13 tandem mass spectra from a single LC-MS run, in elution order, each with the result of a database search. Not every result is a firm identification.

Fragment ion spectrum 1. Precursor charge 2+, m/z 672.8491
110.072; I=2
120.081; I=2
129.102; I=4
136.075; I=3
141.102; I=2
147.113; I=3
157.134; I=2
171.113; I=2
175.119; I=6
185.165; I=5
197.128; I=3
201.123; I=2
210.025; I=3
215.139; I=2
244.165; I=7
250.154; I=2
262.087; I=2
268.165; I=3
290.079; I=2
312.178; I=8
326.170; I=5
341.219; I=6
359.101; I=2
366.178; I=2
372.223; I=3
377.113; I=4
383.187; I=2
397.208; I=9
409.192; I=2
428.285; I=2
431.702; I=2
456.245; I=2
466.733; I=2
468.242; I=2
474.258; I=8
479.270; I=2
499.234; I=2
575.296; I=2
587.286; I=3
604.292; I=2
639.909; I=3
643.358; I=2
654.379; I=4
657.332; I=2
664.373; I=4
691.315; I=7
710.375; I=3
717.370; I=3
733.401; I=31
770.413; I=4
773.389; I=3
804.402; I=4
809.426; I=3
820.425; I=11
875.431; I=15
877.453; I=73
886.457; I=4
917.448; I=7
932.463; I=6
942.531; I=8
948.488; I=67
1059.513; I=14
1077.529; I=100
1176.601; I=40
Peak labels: -
Candidates: unassigned

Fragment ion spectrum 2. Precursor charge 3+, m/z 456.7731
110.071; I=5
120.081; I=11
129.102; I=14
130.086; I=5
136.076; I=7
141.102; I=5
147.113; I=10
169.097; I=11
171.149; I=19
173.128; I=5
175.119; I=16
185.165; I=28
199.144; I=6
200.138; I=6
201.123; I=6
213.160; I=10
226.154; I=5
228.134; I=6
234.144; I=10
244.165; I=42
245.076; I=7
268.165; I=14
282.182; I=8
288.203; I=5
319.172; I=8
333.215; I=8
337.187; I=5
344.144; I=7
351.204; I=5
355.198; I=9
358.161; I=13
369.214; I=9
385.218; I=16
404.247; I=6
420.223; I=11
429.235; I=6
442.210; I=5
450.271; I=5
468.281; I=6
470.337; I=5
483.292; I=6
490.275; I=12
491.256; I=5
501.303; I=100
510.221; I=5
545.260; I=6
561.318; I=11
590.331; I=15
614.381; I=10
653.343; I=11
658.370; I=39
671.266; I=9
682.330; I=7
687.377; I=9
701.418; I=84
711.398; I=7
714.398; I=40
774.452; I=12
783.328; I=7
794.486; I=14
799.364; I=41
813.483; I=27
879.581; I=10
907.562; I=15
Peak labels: -
Candidates: no reliable match

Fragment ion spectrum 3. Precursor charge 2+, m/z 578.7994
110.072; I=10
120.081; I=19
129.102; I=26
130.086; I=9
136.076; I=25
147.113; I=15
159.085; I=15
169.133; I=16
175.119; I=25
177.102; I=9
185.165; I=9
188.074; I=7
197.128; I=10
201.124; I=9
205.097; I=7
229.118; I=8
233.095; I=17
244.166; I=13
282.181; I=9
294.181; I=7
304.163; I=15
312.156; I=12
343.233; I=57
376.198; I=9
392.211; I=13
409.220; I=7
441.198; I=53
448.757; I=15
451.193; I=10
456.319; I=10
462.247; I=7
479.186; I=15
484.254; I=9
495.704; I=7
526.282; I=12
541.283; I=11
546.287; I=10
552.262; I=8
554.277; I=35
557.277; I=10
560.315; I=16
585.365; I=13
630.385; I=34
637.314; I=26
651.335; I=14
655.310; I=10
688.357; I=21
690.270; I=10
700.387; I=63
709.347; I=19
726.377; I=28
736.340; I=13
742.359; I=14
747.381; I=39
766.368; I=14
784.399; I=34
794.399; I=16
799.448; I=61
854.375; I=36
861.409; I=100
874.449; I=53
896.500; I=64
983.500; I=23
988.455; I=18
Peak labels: y1-H2O = 129.102, y1-NH3 = 130.086, y1 = 147.113, a2 = 233.095, internal-PVD = 312.156, y3 = 343.233, internal-EPVD = 441.198, y8++ = 448.757, y4 = 456.319, internal-PVDEI = 554.277, y5 = 585.365, internal-PVDEIP = 651.335, y6 = 700.387, y7 = 799.448, y8 = 896.500
Candidates:
* MEPVDEIPVK: very strong, 99%
Calculated mass: 1155.5846 Da

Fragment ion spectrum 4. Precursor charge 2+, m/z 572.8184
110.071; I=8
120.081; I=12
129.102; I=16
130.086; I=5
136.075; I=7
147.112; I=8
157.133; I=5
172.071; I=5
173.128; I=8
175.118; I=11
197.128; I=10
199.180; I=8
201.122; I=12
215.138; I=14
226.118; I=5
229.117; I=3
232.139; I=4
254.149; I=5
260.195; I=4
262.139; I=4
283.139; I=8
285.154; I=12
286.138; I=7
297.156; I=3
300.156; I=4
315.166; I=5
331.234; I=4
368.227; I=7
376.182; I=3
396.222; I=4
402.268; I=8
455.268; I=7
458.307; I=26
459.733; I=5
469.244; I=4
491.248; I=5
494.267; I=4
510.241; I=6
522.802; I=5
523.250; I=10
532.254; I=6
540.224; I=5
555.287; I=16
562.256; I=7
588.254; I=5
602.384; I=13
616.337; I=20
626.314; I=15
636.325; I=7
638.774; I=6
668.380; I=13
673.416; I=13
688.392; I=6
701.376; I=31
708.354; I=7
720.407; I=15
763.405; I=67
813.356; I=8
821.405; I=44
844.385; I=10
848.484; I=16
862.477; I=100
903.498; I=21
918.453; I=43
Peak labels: imm(F) = 120.081, y1-H2O = 129.102, y1-NH3 = 130.086, y1 = 147.112, a2 = 199.180, y2 = 262.139, y3 = 376.182, y8++ = 459.733, y4 = 523.250, y5 = 636.325, y7 = 821.405, y8 = 918.453
Candidates:
* LIPGQIFNDK: strong, 95%
Calculated mass: 1143.6288 Da

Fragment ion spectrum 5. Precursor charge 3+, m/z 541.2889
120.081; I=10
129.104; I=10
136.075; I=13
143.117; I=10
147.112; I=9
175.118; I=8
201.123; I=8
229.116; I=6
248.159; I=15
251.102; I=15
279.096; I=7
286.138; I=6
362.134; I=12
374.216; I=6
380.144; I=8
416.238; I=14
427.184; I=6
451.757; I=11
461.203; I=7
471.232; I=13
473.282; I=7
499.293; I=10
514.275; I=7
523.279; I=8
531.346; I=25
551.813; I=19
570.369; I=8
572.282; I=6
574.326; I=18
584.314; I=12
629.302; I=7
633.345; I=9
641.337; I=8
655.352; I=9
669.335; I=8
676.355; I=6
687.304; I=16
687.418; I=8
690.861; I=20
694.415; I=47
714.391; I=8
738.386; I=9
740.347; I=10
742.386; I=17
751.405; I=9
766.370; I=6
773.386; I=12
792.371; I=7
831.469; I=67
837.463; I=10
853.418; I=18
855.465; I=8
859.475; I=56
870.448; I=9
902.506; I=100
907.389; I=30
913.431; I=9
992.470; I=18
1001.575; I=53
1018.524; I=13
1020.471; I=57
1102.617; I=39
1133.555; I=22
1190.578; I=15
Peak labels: -
Candidates: not identified

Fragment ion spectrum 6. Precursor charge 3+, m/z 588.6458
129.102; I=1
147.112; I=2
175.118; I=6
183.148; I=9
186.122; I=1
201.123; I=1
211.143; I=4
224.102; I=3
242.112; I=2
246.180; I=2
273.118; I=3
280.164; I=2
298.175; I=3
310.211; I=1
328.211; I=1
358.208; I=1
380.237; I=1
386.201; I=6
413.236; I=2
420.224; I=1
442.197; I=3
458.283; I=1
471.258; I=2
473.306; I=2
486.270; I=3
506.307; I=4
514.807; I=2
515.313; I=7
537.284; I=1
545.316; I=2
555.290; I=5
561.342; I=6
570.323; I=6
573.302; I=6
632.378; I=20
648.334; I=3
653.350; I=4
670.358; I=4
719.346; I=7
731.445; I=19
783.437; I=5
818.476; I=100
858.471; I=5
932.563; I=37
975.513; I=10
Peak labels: -
Candidates: unassigned

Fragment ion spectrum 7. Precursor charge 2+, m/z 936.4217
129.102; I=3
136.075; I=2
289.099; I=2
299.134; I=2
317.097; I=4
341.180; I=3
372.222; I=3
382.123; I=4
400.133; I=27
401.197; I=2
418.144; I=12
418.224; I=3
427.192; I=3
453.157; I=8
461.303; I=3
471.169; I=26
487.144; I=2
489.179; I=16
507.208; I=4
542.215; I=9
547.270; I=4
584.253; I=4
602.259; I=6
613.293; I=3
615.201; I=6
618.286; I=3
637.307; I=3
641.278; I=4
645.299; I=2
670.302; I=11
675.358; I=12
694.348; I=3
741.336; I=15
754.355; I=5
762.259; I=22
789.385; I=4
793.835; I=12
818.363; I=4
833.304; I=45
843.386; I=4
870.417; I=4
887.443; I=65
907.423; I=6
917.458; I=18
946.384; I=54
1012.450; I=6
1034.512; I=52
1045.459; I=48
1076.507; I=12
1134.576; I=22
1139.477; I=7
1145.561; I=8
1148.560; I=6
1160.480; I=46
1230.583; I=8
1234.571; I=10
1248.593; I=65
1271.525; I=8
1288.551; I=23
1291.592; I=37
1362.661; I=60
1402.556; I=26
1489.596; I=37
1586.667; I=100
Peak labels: -
Candidates: unidentified

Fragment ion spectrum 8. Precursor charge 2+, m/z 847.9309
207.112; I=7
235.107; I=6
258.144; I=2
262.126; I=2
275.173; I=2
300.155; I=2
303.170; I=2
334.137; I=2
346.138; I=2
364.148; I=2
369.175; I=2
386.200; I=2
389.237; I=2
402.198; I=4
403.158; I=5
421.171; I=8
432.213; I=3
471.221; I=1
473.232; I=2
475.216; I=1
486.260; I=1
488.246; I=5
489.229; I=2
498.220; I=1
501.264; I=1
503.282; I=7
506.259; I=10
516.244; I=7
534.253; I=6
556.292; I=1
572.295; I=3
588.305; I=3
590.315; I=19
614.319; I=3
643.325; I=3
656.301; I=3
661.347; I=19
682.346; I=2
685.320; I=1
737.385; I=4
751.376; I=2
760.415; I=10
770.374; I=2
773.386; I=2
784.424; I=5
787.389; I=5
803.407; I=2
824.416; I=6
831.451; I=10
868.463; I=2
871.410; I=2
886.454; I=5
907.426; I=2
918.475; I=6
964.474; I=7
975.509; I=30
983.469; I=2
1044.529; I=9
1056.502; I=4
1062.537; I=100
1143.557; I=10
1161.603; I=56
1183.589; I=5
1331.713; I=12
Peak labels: a2 = 207.112, b2 = 235.107, y2-H2O = 258.144, internal-EGL = 300.155, internal-FEG = 334.137, b3-H2O = 346.138, b3 = 364.148, internal-ASNL = 386.200, y3 = 389.237, b4-H2O = 403.158, b4 = 421.171, y4-NH3 = 486.260, y4 = 503.282, a5 = 506.259, b5-H2O = 516.244, b5 = 534.253, y5-H2O = 572.295, y5 = 590.315, y6 = 661.347, y7 = 760.415, y8 = 831.451, y9 = 918.475, y10 = 975.509, y11-H2O = 1044.529, y11 = 1062.537, y12 = 1161.603, y14 = 1331.713
Candidates:
* SFEGLVSGSAVASNLEK: very strong, 99%
Calculated mass: 1693.8523 Da

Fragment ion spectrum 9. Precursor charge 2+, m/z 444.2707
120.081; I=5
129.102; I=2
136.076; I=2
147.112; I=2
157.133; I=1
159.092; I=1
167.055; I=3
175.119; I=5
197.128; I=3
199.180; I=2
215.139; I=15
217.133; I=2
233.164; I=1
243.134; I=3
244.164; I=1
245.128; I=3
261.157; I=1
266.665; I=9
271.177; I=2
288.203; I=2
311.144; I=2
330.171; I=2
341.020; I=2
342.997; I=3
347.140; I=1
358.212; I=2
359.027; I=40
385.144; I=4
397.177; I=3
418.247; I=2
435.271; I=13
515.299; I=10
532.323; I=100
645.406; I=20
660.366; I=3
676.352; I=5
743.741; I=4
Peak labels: y1 = 175.119, a2 = 215.139, b2 = 243.134, y4++ = 266.665, y2-NH3 = 271.177, y2 = 288.203, internal-ILM = 358.212, precursor-H2O++ = 435.271, y4-NH3 = 515.299, y4 = 532.323, y5 = 645.406
Candidates:
* EIILMLR: weak, 45%
* none of these: weak, 55%

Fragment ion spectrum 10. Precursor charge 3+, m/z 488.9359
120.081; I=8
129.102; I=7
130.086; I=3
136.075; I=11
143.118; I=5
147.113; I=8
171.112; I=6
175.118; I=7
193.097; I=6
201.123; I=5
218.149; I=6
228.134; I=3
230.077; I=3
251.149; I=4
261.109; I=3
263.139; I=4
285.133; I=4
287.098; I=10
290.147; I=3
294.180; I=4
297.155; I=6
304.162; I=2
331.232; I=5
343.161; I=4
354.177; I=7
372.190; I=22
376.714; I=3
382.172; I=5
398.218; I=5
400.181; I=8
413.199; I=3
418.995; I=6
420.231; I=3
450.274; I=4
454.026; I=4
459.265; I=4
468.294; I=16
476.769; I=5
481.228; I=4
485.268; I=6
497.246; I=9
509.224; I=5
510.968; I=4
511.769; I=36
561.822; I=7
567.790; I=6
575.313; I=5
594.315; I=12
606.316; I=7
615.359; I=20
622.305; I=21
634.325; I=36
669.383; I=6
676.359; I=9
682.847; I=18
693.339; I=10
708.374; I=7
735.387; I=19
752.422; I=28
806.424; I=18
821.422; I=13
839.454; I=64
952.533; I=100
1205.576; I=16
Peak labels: imm(F) = 120.081, y1-H2O = 129.102, y1-NH3 = 130.086, y1 = 147.113, internal-DNG = 287.098, y2 = 294.180, internal-LDN = 343.161, internal-LDNG = 400.181, y7++ = 420.231, y8++ = 476.769, y12++ = 676.359, y7 = 839.454, y8 = 952.533
Candidates:
* LLDNGLRNAFGFK: weak, 40%
* none of these: weak, 60%

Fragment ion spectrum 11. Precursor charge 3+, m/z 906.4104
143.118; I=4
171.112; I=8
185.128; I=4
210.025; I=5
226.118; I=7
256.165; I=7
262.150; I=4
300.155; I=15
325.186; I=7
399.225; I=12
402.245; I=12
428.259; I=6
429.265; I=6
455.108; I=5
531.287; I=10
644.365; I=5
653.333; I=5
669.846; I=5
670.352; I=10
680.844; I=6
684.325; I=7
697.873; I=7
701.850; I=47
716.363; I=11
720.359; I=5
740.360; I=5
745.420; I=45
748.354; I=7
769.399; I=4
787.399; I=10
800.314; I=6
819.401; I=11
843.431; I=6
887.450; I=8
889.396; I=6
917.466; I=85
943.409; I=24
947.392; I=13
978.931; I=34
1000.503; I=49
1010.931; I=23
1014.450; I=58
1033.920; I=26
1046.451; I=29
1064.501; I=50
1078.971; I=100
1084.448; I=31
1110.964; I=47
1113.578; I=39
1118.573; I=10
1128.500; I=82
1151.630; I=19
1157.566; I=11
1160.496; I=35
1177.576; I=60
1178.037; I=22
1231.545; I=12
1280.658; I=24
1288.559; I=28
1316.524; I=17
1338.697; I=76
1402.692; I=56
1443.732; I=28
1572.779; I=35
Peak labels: b2 = 185.128, b3 = 256.165, y2 = 262.150, y6 = 800.314, y7 = 947.392, y16++ = 1033.920, y8 = 1084.448
Candidates:
* AIAAPLNPSYTEEEFHFYMEDSR: strong, 90%
Calculated mass: 2716.2115 Da

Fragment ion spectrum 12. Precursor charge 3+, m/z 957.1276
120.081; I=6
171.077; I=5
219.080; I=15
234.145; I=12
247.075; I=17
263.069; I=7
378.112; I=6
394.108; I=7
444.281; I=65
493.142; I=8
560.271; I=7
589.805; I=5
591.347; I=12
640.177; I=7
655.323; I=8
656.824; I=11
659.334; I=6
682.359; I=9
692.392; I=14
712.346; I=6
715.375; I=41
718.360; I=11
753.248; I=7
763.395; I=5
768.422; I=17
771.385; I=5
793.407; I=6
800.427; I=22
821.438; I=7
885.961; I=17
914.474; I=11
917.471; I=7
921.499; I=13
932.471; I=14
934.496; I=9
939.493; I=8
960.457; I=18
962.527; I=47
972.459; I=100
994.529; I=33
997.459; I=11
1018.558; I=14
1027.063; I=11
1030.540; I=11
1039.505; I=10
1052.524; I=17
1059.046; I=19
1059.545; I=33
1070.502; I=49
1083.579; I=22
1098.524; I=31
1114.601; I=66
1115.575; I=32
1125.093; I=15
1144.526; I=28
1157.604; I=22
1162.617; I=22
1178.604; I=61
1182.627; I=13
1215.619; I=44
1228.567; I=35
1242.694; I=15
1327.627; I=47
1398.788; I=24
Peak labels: imm(F) = 120.081, a2 = 219.080, y2 = 234.145, b2 = 247.075, b3 = 378.112, internal-MDM(+15.99) = 394.108, y4 = 444.281, b4 = 493.142, y10++ = 589.805, y5 = 591.347, b5 = 640.177, y6 = 692.392, b6 = 753.248, y14++ = 800.427, y7 = 821.438, y18-CH4SO++ = 962.527, y18++ = 994.529, y19++ = 1059.046, y19++ M+1 = 1059.545, y10-CH4SO = 1114.601, y20++ = 1115.575, y10 = 1178.604, y11-CH4SO = 1242.694, y13-CH4SO = 1398.788
Candidates:
* DMMDM(+15.99)LEFAGLHGVKPM(+15.99)IETFPLSK: strong, 85%
* DMM(+15.99)DMLEFAGLHGVKPM(+15.99)IETFPLSK: very weak, 10%
Calculated mass: 2868.3570 Da

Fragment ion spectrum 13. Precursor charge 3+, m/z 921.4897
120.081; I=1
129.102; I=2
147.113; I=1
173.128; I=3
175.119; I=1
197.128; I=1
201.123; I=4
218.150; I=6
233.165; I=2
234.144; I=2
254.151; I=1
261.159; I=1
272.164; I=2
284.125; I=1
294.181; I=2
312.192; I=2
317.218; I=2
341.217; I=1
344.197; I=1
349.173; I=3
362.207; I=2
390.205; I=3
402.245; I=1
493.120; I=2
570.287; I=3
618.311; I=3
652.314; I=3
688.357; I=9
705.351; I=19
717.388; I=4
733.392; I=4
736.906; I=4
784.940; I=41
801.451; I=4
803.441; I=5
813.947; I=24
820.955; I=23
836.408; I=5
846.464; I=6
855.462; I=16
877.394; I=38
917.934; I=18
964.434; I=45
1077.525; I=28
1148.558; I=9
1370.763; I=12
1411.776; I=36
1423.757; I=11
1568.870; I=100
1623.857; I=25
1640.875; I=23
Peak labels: imm(F) = 120.081, y1 = 175.119, a2 = 233.165, b2 = 261.159, internal-LPT-H2O = 294.181, internal-LPT = 312.192, internal-PFV = 344.197, a3 = 362.207, b3 = 390.205, y3 = 402.245, y5 = 618.311, y6 = 705.351, b6 = 733.392, y8 = 877.394, y9 = 964.434, y10 = 1077.525, y11 = 1148.558, b13-H2O = 1370.763
Candidates:
* LFEPFVTSGVLPTLLALSGDSSEQVR: strong, 90%
Calculated mass: 2761.4538 Da

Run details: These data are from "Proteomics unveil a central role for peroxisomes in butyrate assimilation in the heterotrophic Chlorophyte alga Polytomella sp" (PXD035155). The sample was taken from Polytomella sp. SAG 198.80. Sample conditions: strain: SAG 198.80; material: cells; medium: HBP medium with butyrate (1 gC/L); time: exponential growth phase. Digestion of the proteins employed trypsin. Acquired on Q Exactive HF.